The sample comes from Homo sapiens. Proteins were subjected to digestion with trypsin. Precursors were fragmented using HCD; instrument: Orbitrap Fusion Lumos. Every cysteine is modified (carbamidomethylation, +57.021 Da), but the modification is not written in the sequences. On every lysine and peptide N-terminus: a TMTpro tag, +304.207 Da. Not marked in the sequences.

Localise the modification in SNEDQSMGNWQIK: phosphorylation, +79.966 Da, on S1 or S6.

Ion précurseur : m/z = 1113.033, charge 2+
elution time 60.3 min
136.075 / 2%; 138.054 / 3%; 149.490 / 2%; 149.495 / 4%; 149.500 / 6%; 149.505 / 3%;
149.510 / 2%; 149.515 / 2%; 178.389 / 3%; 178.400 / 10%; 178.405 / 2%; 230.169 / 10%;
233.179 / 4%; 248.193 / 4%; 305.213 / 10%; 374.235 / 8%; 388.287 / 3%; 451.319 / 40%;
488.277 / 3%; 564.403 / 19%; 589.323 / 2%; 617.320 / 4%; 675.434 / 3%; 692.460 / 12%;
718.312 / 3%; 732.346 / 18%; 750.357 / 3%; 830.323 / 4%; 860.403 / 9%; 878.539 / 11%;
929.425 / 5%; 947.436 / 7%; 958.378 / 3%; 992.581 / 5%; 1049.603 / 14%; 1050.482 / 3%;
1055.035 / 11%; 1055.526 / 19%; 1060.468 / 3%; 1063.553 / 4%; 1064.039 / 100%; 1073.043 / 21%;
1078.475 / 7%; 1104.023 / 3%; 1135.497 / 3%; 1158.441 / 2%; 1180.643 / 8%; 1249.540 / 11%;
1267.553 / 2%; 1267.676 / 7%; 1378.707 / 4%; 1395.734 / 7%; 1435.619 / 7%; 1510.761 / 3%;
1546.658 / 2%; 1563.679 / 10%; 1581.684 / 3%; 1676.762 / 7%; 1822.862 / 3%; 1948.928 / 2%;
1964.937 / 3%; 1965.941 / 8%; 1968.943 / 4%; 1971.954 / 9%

Ion(s) b4+ at 830.323, y8+ at 1267.676 and y9+ at 1395.734: match for S1, no match for S6. S1 is the modified position, so the peptide reads S[Phospho]NEDQSMGNWQIK.

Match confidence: 99%
Assignments:
cleaved tag	305.213
y1+	451.319
b2-H3PO4+	488.277
y2+	564.403
b3-H3PO4+	617.320
y3-NH3+	675.434
y3+	692.460
b4-H3PO4+	732.346
b4+	830.323
b5-H3PO4+	860.403
y4+	878.539
b6-H3PO4+	947.436
b5+	958.378
y5+	992.581
y6+	1049.603
precursor-H3PO4++	1064.039
b7-H3PO4+	1078.475
precursor-H2O++	1104.023
b8-H3PO4+	1135.497
b7-H2O+	1158.441
y7+	1180.643
b9-H3PO4+	1249.540
y8+	1267.676
y9-NH3+	1378.707
y9+	1395.734
b10-H3PO4+	1435.619
y10+	1510.761
b11-H3PO4+	1563.679
b12-H3PO4+	1676.762